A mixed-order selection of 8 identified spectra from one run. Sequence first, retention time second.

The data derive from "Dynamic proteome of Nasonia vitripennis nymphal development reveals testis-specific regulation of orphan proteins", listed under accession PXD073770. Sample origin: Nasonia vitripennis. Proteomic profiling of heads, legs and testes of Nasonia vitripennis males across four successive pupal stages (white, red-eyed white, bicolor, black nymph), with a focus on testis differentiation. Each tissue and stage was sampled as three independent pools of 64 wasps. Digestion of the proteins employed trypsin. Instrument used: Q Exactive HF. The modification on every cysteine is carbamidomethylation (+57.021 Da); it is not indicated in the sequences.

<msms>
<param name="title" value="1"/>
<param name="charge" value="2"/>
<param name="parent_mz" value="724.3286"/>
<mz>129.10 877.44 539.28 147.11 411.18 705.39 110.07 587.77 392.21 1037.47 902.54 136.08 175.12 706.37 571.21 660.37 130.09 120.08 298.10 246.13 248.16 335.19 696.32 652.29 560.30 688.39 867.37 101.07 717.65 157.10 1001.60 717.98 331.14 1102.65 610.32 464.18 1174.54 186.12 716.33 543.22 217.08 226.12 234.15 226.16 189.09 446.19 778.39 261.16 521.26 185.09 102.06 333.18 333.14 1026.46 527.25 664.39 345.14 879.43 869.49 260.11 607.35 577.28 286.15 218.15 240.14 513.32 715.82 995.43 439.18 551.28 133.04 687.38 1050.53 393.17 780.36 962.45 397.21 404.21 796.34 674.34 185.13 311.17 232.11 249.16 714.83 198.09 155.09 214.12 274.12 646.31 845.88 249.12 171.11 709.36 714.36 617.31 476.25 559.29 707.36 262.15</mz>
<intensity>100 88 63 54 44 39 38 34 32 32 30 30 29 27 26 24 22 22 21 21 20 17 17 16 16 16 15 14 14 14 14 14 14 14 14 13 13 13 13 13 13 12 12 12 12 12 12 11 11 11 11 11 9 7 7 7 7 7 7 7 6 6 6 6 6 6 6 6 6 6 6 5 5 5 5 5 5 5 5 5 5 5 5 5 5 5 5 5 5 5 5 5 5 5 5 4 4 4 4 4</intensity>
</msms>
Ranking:
* CLHCPAGTFAGEK [very strong, 99%]
Ions assigned:
* 102.06 = E immonium
* 110.07 = H immonium
* 120.08 = F immonium
* 129.10 = y1-H2O
* 130.09 = y1-NH3
* 133.04 = a1
* 147.11 = y1
* 226.12 = int. PAG
* 246.13 = a2
* 274.12 = b2
* 333.18 = y3
* 393.17 = b3-H2O
* 404.21 = y4
* 411.18 = b3
* 543.22 = a4
* 551.28 = y5
* 571.21 = b4
* 587.77 = y11++
* 709.36 = y7
* 715.82 = prec-NH3++
* 877.44 = y9
* 1037.47 = y10
* 1174.54 = y11
RT (min): 26.9

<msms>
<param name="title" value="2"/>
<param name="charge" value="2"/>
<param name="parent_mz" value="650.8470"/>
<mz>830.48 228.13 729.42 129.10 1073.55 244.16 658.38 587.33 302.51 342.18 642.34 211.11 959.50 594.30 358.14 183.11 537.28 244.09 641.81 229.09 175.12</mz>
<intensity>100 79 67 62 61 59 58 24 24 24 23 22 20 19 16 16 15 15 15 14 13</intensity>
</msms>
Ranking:
* LNNETAATNKPK [very strong, 99%]
Ions assigned:
* 129.10 = y1-H2O
* 211.11 = b2-NH3
* 228.13 = b2
* 229.09 = int. NN
* 244.09 = int. NE
* 244.16 = y2
* 342.18 = b3
* 358.14 = int. NNE
* 537.28 = y10++
* 594.30 = y11++
* 642.34 = prec-NH3++
* 658.38 = y6
* 729.42 = y7
* 830.48 = y8
* 959.50 = y9
* 1073.55 = y10
RT (min): 8.8

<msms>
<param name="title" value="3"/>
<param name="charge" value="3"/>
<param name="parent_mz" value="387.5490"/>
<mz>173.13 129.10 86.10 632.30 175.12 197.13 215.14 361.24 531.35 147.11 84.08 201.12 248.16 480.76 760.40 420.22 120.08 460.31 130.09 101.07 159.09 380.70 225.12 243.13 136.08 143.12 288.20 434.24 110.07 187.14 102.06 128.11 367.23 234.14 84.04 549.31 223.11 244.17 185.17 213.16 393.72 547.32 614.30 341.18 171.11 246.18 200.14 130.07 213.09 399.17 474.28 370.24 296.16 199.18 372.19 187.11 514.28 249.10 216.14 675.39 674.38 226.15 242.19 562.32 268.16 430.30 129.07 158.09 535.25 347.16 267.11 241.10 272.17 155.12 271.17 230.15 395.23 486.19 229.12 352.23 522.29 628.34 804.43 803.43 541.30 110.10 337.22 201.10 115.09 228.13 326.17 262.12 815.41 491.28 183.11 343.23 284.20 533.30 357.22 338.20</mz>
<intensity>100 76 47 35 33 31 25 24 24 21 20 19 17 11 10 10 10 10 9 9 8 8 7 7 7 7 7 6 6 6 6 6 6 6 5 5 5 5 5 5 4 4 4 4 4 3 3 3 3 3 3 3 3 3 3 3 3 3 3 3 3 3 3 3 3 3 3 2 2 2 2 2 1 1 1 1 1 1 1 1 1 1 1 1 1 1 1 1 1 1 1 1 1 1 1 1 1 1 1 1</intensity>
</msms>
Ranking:
* TVSLKPDWSK [very strong, 99%]
Ions assigned:
* 84.08 = K-NH3 immonium
* 86.10 = L/I immonium
* 129.10 = y1-H2O
* 130.09 = y1-NH3
* 147.11 = y1
* 159.09 = W immonium
* 173.13 = a2
* 183.11 = b2-H2O
* 201.12 = b2
* 234.14 = y2
* 341.18 = int. KPD
* 372.19 = y6-NH3++
* 380.70 = y6++
* 399.17 = int. PDW
* 420.22 = y3
* 480.76 = y8++
* 535.25 = y4
* 614.30 = y5-H2O
* 632.30 = y5
* 760.40 = y6
RT (min): 37.1

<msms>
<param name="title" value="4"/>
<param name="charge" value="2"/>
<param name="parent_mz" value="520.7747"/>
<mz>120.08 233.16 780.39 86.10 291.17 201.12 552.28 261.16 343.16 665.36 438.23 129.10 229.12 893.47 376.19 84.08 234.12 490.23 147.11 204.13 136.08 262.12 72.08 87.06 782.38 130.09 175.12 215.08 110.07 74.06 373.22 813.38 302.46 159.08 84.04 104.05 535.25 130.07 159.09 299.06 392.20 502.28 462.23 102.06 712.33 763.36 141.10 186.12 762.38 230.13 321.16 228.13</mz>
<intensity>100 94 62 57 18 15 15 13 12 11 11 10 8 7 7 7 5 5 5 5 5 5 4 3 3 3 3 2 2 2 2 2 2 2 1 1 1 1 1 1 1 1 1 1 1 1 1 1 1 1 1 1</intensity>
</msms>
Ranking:
* FIDINFSGK [very strong, 99%]
Ions assigned:
* 84.08 = K-NH3 immonium
* 86.10 = L/I immonium
* 87.06 = N immonium
* 120.08 = F immonium
* 129.10 = y1-H2O
* 130.09 = y1-NH3
* 147.11 = y1
* 186.12 = y2-H2O
* 201.12 = int. ID-CO
* 204.13 = y2
* 228.13 = int. IN
* 229.12 = int. ID
* 233.16 = a2
* 234.12 = int. NF-CO
* 261.16 = b2
* 262.12 = int. NF
* 291.17 = y3
* 343.16 = int. DIN
* 376.19 = b3
* 438.23 = y4
* 462.23 = int. INFS
* 490.23 = int. DINF
* 535.25 = y5-NH3
* 552.28 = y5
* 665.36 = y6
* 762.38 = y7-H2O
* 763.36 = y7-NH3
* 780.39 = y7
* 893.47 = y8
RT (min): 65.6

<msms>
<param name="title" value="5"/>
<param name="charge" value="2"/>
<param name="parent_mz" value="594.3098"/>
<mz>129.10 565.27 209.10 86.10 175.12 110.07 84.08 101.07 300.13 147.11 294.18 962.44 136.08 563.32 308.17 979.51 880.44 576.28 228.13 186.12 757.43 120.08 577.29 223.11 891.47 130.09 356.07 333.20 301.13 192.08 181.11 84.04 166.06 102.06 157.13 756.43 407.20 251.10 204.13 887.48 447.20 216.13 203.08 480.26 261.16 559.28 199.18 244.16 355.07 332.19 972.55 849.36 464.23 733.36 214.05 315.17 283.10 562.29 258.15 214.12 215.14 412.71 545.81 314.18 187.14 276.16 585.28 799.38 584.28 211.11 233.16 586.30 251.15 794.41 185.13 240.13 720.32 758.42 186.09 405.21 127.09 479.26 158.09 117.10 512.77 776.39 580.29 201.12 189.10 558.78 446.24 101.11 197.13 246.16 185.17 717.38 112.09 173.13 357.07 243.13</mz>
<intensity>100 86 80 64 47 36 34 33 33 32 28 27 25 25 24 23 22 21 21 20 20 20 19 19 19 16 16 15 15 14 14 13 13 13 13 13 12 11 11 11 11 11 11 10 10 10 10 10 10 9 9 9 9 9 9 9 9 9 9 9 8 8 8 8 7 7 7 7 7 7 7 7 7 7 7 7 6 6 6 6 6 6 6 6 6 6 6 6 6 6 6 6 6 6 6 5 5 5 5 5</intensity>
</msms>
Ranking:
* AHVFETNIEK [strong, 90%]
Ions assigned:
* 84.04 = E-H2O immonium
* 84.08 = K-NH3 immonium
* 86.10 = L/I immonium
* 101.11 = K immonium
* 102.06 = E immonium
* 110.07 = H immonium
* 120.08 = F immonium
* 129.10 = y1-H2O
* 130.09 = y1-NH3
* 147.11 = y1
* 181.11 = a2
* 209.10 = b2
* 258.15 = y2-H2O
* 276.16 = y2
* 308.17 = b3
* 558.78 = y9++
* 584.28 = b5
* 733.36 = y6
* 799.38 = b7
* 880.44 = y7
* 979.51 = y8
RT (min): 27.7

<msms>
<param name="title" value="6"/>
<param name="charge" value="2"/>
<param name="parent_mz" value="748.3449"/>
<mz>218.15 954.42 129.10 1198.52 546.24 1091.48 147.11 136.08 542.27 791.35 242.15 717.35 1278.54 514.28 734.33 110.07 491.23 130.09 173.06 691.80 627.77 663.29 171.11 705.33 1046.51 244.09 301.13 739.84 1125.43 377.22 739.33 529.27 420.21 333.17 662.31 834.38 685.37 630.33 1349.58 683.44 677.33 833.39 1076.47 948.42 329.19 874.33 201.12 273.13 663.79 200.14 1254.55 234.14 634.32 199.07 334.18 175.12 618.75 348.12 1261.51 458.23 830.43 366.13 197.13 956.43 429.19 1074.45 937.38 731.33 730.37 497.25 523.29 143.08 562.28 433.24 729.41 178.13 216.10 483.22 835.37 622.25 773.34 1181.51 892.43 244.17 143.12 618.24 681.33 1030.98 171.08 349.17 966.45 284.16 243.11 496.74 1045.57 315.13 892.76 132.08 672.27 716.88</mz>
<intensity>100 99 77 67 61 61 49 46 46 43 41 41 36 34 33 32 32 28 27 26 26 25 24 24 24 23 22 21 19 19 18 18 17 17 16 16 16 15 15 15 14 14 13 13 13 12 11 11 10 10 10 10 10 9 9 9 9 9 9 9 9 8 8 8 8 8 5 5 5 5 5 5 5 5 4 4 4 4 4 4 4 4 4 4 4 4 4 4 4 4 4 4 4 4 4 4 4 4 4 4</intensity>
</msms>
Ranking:
* LGAYHYENQSDAK [very strong, 99%]
Ions assigned:
* 110.07 = H immonium
* 129.10 = y1-H2O
* 130.09 = y1-NH3
* 136.08 = Y immonium
* 143.12 = a2
* 147.11 = y1
* 171.11 = b2
* 200.14 = y2-H2O
* 201.12 = y2-NH3
* 216.10 = int. QS
* 218.15 = y2
* 242.15 = b3
* 243.11 = int. NQ
* 273.13 = int. YH-CO
* 301.13 = int. YH
* 333.17 = y3
* 420.21 = y4
* 429.19 = int. GAYH
* 514.28 = a5
* 542.27 = b5
* 546.24 = y9++
* 627.77 = y10++
* 662.31 = y6
* 663.29 = y11++
* 691.80 = y12++
* 705.33 = b6
* 739.33 = prec-H2O++
* 739.84 = prec-NH3++
* 773.34 = y7-H2O
* 791.35 = y7
* 834.38 = b7
* 937.38 = y8-NH3
* 948.42 = b8
* 954.42 = y8
* 1074.45 = y9-NH3
* 1076.47 = b9
* 1091.48 = y9
* 1254.55 = y10
* 1261.51 = b11-NH3
* 1278.54 = b11
* 1349.58 = b12
RT (min): 20.8

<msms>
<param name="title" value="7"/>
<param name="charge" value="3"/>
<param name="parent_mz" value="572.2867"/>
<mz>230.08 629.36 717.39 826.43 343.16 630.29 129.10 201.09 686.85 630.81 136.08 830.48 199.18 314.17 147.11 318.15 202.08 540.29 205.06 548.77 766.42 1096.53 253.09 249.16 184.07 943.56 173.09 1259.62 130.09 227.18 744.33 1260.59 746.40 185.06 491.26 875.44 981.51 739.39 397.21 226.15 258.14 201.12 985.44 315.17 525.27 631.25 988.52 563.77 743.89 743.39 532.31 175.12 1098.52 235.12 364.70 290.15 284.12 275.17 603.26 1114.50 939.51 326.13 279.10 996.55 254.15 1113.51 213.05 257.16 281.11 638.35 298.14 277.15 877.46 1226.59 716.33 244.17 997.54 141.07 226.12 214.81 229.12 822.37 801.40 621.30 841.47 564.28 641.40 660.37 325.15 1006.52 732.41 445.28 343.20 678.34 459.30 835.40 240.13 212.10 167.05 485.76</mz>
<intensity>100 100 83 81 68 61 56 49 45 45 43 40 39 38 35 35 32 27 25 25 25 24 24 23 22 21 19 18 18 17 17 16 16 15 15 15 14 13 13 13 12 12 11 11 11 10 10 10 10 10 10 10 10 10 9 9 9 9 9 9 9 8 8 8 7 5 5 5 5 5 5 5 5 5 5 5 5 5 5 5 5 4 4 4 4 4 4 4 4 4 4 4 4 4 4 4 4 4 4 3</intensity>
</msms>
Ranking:
* NDIIYDSQHPSGLQK [very strong, 99%]
Ions assigned:
* 129.10 = y1-H2O
* 130.09 = y1-NH3
* 136.08 = Y immonium
* 147.11 = y1
* 202.08 = a2
* 213.05 = b2-NH3
* 230.08 = b2
* 257.16 = y2-H2O
* 258.14 = y2-NH3
* 275.17 = y2
* 315.17 = a3
* 325.15 = b3-H2O
* 326.13 = b3-NH3
* 343.16 = b3
* 445.28 = y4
* 491.26 = y9++
* 532.31 = y5
* 548.77 = y10++
* 621.30 = y11-H2O++
* 629.36 = y6
* 686.85 = y12++
* 743.39 = y13++
* 743.89 = y13++ isotope
* 766.42 = y7
* 877.46 = y8-NH3
* 981.51 = y9
* 1096.53 = y10
RT (min): 37.4

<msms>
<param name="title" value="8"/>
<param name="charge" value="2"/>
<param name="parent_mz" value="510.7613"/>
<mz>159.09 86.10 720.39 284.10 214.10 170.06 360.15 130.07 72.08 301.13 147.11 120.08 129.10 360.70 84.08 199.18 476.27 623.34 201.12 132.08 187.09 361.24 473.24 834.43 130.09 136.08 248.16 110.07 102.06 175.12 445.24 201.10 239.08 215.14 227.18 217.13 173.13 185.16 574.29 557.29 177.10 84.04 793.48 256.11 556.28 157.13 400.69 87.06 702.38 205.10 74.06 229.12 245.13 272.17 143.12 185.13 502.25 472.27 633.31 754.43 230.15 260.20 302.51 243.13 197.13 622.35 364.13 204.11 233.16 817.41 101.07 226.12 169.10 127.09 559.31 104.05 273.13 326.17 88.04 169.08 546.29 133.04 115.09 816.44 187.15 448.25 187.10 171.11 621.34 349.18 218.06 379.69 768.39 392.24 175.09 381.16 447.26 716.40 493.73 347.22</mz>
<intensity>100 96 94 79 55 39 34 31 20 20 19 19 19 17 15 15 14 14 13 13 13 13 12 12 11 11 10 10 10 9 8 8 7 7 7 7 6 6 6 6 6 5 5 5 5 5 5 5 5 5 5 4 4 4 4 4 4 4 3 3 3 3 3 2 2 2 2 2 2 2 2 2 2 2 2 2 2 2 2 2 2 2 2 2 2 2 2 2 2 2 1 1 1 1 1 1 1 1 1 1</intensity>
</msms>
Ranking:
* WNPFDLTK [very strong, 99%]
Ions assigned:
* 74.06 = T immonium
* 84.08 = K-NH3 immonium
* 86.10 = L/I immonium
* 87.06 = N immonium
* 88.04 = D immonium
* 120.08 = F immonium
* 129.10 = y1-H2O
* 130.09 = y1-NH3
* 147.11 = y1
* 159.09 = W immonium
* 187.15 = int. LT-CO
* 197.13 = int. LT-H2O
* 201.12 = int. DL-CO
* 215.14 = int. LT
* 217.13 = int. PF-CO
* 229.12 = int. DL
* 230.15 = y2-H2O
* 245.13 = int. PF
* 248.16 = y2
* 273.13 = a2
* 284.10 = b2-NH3
* 301.13 = b2
* 360.15 = int. PFD
* 360.70 = y6++
* 361.24 = y3
* 381.16 = b3-NH3
* 473.24 = int. PFDL
* 476.27 = y4
* 502.25 = prec-NH3++
* 574.29 = int. PFDLT
* 623.34 = y5
* 702.38 = y6-H2O
* 720.39 = y6
* 817.41 = y7-NH3
* 834.43 = y7
RT (min): 77.7